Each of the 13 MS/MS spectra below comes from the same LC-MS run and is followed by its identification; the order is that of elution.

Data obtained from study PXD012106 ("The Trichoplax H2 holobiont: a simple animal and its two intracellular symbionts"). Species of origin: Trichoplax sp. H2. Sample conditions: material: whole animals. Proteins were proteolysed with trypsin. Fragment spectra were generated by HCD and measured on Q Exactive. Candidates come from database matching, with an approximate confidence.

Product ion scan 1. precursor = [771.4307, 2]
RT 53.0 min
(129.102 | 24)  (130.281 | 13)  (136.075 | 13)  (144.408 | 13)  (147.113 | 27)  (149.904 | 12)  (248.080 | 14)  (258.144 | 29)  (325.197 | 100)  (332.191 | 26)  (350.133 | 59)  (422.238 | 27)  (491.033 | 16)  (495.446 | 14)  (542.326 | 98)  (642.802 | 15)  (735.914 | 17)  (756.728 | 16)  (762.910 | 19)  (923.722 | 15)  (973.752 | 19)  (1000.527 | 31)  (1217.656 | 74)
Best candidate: APRPPPQQQPLGQK - highly likely, 90%
Modifications: none
Share of listed intensity explained: 65%
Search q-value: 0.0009
Annotation: 147.11 = y1+ +K; 332.19 = y3+ +GQ; 542.33 = y5+ +PL; 1217.66 = y11+; 735.91 = y13++ +PR; 325.20 = b3+ +APR; 1000.53 = b9+; 129.10 = y1-H2O+; 258.14 = y2-NH3+; 762.91 = prec-NH3++

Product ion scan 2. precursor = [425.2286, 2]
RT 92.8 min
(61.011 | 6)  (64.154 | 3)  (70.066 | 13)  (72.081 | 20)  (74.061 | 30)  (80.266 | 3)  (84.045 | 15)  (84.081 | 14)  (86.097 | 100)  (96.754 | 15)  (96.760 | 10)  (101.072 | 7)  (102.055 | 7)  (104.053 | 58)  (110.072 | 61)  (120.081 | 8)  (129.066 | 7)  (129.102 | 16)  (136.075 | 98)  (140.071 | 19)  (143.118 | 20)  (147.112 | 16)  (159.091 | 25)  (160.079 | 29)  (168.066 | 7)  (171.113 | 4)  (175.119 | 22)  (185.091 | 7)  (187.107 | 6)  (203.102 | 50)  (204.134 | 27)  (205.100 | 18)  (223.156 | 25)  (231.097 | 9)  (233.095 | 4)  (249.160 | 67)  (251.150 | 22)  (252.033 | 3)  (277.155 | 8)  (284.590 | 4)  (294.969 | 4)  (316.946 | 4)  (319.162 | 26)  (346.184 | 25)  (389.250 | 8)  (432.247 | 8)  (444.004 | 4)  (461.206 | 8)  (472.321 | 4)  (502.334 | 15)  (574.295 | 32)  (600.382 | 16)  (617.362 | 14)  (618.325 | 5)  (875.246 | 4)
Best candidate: MTDIITR - highly likely, 95%
Modifications: none
Share of listed intensity explained: 29%
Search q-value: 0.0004
Annotation: 175.12 = y1+ +R; 389.25 = y3+ +IT; 502.33 = y4+ +I; 617.36 = y5+ +D; 233.10 = b2+ +MT; 461.21 = b4+ +DI; 574.30 = b5+ +I; 205.10 = a2+; 74.06 = Imm-T; 86.10 = Imm-L/I; 104.05 = Imm-M

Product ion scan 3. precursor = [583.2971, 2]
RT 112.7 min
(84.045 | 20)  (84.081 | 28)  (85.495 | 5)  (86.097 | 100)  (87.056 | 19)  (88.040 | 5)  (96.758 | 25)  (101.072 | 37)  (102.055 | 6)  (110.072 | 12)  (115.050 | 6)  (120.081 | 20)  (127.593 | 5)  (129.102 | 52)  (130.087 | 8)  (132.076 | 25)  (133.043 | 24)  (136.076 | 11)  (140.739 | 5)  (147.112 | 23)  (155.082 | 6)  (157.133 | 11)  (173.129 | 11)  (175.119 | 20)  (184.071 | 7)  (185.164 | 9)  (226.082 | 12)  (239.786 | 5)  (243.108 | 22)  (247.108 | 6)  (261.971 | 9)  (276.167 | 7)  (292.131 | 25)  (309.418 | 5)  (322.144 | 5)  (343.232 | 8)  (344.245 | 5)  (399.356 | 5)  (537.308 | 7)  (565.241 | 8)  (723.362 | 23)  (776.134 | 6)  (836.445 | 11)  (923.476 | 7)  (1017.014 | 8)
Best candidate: NQSLADYNLK - almost certain, 99%
Modifications: none
Share of listed intensity explained: 56%
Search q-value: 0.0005
Annotation: 147.11 = y1+ +K; 537.31 = y4+ +YNL; 723.36 = y6+ +AD; 836.45 = y7+ +L; 923.48 = y8+ +S; 243.11 = b2+ +NQ; 129.10 = y1-H2O+; 130.09 = y1-NH3+; 226.08 = b2-NH3+; 87.06 = a1+; 84.05 = Imm-Q-NH3; 84.08 = Imm-K-NH3; 86.10 = Imm-L/I; 88.04 = Imm-D; 101.07 = Imm-Q; 136.08 = Imm-Y

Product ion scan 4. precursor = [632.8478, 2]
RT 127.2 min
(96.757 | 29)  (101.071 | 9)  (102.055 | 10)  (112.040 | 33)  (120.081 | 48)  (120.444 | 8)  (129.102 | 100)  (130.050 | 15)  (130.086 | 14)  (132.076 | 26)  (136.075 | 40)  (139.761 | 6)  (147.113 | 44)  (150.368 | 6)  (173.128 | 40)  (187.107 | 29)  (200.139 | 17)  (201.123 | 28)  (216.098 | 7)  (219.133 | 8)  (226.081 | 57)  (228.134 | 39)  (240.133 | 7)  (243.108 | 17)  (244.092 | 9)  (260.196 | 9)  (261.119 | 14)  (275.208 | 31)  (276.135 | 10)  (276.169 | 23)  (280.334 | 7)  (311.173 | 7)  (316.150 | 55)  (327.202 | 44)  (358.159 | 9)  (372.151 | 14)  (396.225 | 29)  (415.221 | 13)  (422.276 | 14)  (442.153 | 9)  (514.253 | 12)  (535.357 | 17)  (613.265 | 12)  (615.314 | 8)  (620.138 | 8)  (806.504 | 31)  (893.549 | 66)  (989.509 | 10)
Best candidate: (+42.01)-SNQSTAVLFKK - almost certain, 99%
Modifications: acetylation on the N-terminus
Share of listed intensity explained: 46%
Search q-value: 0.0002
Annotation: 147.11 = y1+ +K; 275.21 = y2+ +K; 422.28 = y3+ +F; 535.36 = y4+ +L; 806.50 = y7+ +TAV; 893.55 = y8+ +S; 130.05 = b1+ +(+42.01)-S; 244.09 = b2+ +N; 372.15 = b3+ +Q; 129.10 = y1-H2O+; 130.09 = y1-NH3+; 226.08 = b2-H2O+; 442.15 = b4-NH3+; 613.27 = b6-H2O+; 102.06 = a1+; 216.10 = a2+; 101.07 = Imm-Q; 120.08 = Imm-F

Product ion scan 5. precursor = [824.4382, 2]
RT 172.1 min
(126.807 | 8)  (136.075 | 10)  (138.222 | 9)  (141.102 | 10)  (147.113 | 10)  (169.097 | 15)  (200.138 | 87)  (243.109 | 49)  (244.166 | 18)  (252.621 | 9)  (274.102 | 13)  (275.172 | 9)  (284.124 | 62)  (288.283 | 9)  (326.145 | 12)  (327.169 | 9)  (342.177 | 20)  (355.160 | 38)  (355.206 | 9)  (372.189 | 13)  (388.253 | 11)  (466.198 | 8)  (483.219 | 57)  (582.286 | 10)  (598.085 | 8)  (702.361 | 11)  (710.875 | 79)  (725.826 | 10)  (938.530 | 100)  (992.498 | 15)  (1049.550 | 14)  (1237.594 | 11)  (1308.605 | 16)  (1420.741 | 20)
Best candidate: NLPADAQPNPIEIQK - highly likely, 90%
Modifications: none
Share of listed intensity explained: 66%
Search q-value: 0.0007
Annotation: 147.11 = y1+ +K; 275.17 = y2+ +Q; 388.25 = y3+ +I; 938.53 = y8+; 1420.74 = y13+; 710.88 = y13++; 582.29 = b6+; 702.36 = y13-NH3++; 200.14 = a2+; 141.10 = int. PA-CO; 169.10 = int. PA; 284.12 = int. PAD; 355.16 = int. PADA; 483.22 = int. PADAQ

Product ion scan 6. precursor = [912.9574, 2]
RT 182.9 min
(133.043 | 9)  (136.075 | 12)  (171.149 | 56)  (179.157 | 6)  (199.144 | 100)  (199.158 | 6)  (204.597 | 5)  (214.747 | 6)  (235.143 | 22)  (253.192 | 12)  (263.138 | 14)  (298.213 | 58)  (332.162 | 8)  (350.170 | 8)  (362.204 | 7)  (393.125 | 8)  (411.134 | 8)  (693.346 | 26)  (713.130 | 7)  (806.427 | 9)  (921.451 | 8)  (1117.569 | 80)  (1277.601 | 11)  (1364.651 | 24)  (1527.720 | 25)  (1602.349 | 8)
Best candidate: VVVYSC(+57.02)PVDISQTETK - almost certain, 99%
Modifications: carbamidomethylation on C6
Share of listed intensity explained: 89%
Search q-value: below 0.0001
Annotation: 693.35 = y6+; 806.43 = y7+ +I; 921.45 = y8+ +D; 1117.57 = y10+ +PV; 1277.60 = y11+ +C(+57.02); 1364.65 = y12+ +S; 1527.72 = y13+ +Y; 199.14 = b2+ +VV; 298.21 = b3+ +V; 171.15 = a2+; 235.14 = int. VY-CO; 263.14 = int. VY; 332.16 = int. VYS-H2O; 350.17 = int. VYS; 393.13 = int. YSC(+57.02)-H2O; 411.13 = int. YSC(+57.02); 133.04 = Imm-C(cam); 136.08 = Imm-Y

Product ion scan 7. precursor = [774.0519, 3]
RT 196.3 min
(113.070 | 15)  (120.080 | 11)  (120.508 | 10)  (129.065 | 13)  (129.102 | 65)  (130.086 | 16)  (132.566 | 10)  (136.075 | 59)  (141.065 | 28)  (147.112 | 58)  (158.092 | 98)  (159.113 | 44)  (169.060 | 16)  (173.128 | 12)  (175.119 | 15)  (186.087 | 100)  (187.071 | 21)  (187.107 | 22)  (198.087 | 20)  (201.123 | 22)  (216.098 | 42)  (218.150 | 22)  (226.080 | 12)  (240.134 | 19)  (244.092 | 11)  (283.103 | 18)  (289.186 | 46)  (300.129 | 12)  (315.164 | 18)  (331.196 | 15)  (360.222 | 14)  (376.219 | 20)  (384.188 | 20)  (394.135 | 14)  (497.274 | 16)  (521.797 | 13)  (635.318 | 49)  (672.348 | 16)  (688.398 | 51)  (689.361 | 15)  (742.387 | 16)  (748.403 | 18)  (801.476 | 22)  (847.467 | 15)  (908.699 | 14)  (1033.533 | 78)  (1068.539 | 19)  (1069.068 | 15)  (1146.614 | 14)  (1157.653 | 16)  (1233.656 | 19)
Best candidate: NANEGEYQEKENLLSQLAAAK - highly likely, 90%
Modifications: none
Share of listed intensity explained: 55%
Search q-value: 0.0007
Annotation: 147.11 = y1+ +K; 218.15 = y2+ +A; 289.19 = y3+ +A; 360.22 = y4+ +A; 688.40 = y7+ +SQL; 801.48 = y8+ +L; 1157.65 = y11+ +ENL; 186.09 = b2+ +NA; 300.13 = b3+ +N; 129.10 = y1-H2O+; 130.09 = y1-NH3+; 201.12 = y2-NH3+; 169.06 = b2-NH3+; 283.10 = b3-NH3+; 158.09 = a2+; 187.07 = int. EG; 198.09 = int. SQ-H2O; 216.10 = int. SQ; 226.08 = int. NE-H2O; 244.09 = int. NE; 136.08 = Imm-Y
Apparently also in the isolation window: SVQSLGEVIC(+57.02)VTQK/2 at m/z 774.41, with 187.11 = b2+; 315.16 = b3+; 376.22 = y3+; 635.32 = y5+; 748.40 = y6+; 847.47 = y7+; 1033.53 = y9+; 1146.61 = y10+; 1233.66 = y11+

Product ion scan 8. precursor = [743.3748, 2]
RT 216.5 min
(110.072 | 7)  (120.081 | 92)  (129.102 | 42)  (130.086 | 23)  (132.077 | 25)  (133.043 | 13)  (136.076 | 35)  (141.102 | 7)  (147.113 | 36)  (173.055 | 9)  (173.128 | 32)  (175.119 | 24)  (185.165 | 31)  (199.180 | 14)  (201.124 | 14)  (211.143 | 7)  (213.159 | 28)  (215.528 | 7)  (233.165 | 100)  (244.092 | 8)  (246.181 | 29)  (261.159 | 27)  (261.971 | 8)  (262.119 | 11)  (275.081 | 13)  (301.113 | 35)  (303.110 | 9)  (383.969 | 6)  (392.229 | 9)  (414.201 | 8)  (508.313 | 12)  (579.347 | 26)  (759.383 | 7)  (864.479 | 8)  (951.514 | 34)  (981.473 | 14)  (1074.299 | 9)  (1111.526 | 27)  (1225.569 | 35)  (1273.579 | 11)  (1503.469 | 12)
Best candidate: IFNC(+57.02)SDAVAYVVK - almost certain, 99%
Modifications: carbamidomethylation on C4
Share of listed intensity explained: 55%
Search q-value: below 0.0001
Annotation: 147.11 = y1+ +K; 246.18 = y2+ +V; 508.31 = y4+ +YV; 579.35 = y5+ +A; 864.48 = y8+ +DAV; 951.51 = y9+ +S; 261.16 = b2+ +IF; 129.10 = y1-H2O+; 130.09 = y1-NH3+; 233.17 = a2+; 262.12 = int. FN; 275.08 = int. NC(+57.02); 120.08 = Imm-F; 133.04 = Imm-C(cam); 136.08 = Imm-Y

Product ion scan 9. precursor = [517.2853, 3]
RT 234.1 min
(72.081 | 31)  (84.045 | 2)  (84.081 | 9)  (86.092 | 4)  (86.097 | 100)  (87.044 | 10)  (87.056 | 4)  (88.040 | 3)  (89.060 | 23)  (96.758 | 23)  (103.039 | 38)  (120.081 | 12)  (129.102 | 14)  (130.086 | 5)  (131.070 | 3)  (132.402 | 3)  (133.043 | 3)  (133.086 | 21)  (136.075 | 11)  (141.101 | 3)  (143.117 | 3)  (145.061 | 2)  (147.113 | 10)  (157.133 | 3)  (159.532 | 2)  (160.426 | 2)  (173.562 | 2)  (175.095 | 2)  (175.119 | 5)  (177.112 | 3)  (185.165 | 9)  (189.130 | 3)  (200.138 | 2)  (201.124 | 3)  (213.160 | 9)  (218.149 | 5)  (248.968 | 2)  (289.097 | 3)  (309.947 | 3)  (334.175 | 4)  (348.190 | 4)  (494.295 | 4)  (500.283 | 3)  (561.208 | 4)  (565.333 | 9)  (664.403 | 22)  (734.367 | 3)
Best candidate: VLC(+57.02)QSNAIVAYLAK - highly likely, 90%
Modifications: carbamidomethylation on C3
Share of listed intensity explained: 59%
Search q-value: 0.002
Annotation: 147.11 = y1+ +K; 218.15 = y2+ +A; 494.30 = y4+ +YL; 565.33 = y5+ +A; 664.40 = y6+ +V; 213.16 = b2+ +VL; 129.10 = y1-H2O+; 130.09 = y1-NH3+; 200.14 = y2-H2O+; 201.12 = y2-NH3+; 185.17 = a2+; 289.10 = int. C(+57.02)Q; 334.18 = int. VAY; 348.19 = int. AYL; 72.08 = Imm-V; 84.05 = Imm-Q-NH3; 84.08 = Imm-K-NH3; 86.10 = Imm-L/I; 87.06 = Imm-N; 133.04 = Imm-C(cam); 136.08 = Imm-Y

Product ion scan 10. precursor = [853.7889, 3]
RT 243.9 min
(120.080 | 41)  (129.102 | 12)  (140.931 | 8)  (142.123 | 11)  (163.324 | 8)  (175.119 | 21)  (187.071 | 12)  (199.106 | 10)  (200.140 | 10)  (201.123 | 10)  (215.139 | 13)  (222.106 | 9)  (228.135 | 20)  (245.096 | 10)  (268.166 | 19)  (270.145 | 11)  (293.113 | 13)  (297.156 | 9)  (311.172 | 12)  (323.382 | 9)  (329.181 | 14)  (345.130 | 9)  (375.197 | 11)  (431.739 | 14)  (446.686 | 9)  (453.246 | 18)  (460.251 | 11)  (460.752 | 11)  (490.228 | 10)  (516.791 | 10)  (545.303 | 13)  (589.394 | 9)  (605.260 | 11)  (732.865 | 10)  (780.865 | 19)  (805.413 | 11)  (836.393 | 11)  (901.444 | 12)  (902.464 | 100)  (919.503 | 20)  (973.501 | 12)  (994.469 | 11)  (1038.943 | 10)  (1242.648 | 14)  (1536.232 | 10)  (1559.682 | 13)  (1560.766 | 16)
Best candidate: VPAQGVPAAAGLGIDPTAAPGSGSQITR - highly likely, 90%
Modifications: none
Share of listed intensity explained: 41%
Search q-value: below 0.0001
Annotation: 175.12 = y1+ +R; 805.41 = y8+; 902.46 = y9+ +P; 973.50 = y10+ +A; 1242.65 = y13+ +PTA; 268.17 = b3+ +VPA; 453.25 = b5+ +QG; 919.50 = b11+; 228.14 = int. GLG; 270.15 = int. PTA; 297.16 = int. PAQ; 311.17 = int. PAAA; 329.18 = int. SQI

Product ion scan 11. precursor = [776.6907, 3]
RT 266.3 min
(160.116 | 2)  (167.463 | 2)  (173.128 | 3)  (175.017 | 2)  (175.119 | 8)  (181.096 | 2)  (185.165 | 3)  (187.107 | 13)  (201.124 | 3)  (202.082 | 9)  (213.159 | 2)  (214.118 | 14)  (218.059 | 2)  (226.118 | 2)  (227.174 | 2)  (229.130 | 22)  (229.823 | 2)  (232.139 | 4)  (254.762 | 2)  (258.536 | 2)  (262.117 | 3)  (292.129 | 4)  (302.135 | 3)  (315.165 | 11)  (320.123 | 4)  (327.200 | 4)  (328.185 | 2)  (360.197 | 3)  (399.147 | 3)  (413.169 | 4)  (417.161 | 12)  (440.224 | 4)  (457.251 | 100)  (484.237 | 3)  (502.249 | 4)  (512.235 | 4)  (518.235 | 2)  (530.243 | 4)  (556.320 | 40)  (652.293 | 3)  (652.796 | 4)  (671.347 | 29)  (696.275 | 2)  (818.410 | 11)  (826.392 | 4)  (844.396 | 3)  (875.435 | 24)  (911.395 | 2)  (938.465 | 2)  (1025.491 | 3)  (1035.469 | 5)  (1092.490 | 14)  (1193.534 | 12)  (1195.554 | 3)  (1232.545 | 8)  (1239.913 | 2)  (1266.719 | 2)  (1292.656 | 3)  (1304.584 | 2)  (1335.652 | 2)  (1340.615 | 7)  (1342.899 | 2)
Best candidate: SVDDISNLYQTGC(+57.02)GFDVPQGR - almost certain, 99%
Modifications: carbamidomethylation on C13
Share of listed intensity explained: 81%
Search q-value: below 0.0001
Annotation: 175.12 = y1+ +R; 232.14 = y2+ +G; 360.20 = y3+ +Q; 457.25 = y4+ +P; 229.13 = y4++; 556.32 = y5+ +V; 671.35 = y6+ +D; 818.41 = y7+ +F; 875.44 = y8+ +G; 1035.47 = y9+ +C(+57.02); 518.24 = y9++; 1092.49 = y10+ +G; 1193.53 = y11+ +T; 187.11 = b2+ +SV; 302.14 = b3+ +D; 417.16 = b4+ +D; 530.24 = b5+ +I; 844.40 = b8+ +SNL; 440.22 = y4-NH3+; 1304.58 = y12-NH3+; 652.29 = y12-H2O++; 652.80 = y12-NH3++; 399.15 = b4-H2O+; 512.24 = b5-H2O+; 826.39 = b8-H2O+; 502.25 = a5+; 173.13 = int. IS-CO; 201.12 = int. IS; 202.08 = int. SN; 218.06 = int. GC(+57.02); 226.12 = int. PQ; 292.13 = int. YQ; 315.17 = int. ISN; 320.12 = int. GFD

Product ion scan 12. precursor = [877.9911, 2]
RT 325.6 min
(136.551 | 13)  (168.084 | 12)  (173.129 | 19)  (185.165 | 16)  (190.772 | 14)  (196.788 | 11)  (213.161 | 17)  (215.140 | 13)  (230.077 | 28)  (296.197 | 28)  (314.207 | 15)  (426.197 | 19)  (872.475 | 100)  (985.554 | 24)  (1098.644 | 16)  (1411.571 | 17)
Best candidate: LVTVDEIIPIEVDATK - highly likely, 90%
Modifications: none
Share of listed intensity explained: 60%
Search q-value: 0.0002
Annotation: 872.48 = y8+; 985.55 = y9+ +I; 1098.64 = y10+ +I; 213.16 = b2+ +LV; 314.21 = b3+ +T; 296.20 = b3-H2O+; 185.17 = a2+

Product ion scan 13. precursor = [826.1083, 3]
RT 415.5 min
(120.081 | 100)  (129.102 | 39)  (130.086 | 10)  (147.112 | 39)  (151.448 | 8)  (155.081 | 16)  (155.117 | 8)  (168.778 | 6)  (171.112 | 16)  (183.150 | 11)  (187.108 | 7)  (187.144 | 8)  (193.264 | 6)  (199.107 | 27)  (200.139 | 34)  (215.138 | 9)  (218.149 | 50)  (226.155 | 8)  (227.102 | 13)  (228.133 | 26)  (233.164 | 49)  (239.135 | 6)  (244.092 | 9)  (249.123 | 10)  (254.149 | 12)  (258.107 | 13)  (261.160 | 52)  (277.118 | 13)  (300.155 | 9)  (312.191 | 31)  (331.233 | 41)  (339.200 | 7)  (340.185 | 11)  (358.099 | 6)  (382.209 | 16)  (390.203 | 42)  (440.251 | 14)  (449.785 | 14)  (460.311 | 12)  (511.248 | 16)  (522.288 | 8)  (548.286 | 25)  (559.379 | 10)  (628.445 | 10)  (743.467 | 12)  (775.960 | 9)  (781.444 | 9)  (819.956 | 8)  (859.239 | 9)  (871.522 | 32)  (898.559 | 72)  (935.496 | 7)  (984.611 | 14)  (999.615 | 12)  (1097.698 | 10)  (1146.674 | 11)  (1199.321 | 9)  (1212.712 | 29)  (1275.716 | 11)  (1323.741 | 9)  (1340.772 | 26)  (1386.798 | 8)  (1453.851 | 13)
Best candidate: LFEIMDAPGVQEFTPEIVSLLK - highly likely, 90%
Modifications: none
Share of listed intensity explained: 46%
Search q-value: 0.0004
Annotation: 147.11 = y1+ +K; 187.14 = y3++ +LL; 460.31 = y4+ +S; 559.38 = y5+ +V; 898.56 = y8+ +PEI; 449.79 = y8++; 999.62 = y9+ +T; 1146.67 = y10+ +F; 1275.72 = y11+ +E; 261.16 = b2+ +LF; 390.20 = b3+ +E; 129.10 = y1-H2O+; 130.09 = y1-NH3+; 819.96 = y15-H2O++; 233.16 = a2+; 254.15 = int. PGV; 340.19 = int. PEI; 382.21 = int. PGVQ; 511.25 = int. PGVQE; 120.08 = Imm-F